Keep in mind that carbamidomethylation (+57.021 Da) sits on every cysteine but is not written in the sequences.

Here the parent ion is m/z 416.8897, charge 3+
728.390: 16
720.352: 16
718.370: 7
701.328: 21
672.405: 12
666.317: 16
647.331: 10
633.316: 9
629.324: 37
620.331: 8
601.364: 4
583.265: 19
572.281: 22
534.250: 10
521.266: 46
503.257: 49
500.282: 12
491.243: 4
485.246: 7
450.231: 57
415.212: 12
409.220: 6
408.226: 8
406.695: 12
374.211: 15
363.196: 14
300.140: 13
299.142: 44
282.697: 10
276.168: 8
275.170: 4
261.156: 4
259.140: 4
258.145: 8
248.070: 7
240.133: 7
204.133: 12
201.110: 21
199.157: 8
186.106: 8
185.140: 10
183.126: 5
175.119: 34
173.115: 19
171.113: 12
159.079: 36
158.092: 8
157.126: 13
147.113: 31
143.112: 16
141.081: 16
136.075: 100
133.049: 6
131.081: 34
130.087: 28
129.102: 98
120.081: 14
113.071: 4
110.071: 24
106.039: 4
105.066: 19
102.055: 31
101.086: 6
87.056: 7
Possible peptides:
1) KNVSAEVASSTR	99%
Modifications: none | Calculated mass: 1247.6470 Da | Share of listed intensity explained: 30% | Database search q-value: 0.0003
Peak identities: 87.056 [Imm-N]; 102.055 [Imm-E]; 113.071 [b2-H2O++]; 158.092 [y1-NH3]; 175.119 [y1]; 240.133 [int(VSA-H2O)]; 258.145 [int(VSA)]; 259.140 [y2-NH3]; 276.168 [y2]; 363.196 [y3]; 450.231 [y4]; 500.282 [b5]; 503.257 [y5-H2O]; 521.266 [y5]; 620.331 [y6]; 629.324 [b6]; 728.390 [b7]

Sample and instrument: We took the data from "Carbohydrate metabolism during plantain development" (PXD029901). In terms of species, the sample is from Musa AAB Group. The sample: material: fruit pulp; extract: phenol extraction, ammonium acetate precipitation, tryptic digest. The proteins underwent trypsin digestion. Mass spectrometer: Q Exactive.